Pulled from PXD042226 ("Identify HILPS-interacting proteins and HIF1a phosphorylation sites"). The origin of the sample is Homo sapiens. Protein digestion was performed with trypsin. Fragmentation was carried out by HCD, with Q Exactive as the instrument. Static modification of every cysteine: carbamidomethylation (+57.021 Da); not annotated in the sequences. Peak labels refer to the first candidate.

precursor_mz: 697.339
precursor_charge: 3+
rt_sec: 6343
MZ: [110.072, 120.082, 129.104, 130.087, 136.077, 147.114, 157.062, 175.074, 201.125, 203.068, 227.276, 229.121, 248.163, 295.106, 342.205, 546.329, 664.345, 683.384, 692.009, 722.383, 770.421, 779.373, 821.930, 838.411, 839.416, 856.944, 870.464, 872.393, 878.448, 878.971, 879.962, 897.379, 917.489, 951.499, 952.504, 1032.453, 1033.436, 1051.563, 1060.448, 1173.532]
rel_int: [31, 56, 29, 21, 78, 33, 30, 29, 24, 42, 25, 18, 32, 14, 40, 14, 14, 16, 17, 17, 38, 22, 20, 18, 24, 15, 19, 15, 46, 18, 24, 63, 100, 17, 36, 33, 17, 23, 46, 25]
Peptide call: unidentified
Observed mass: 2088.995 Da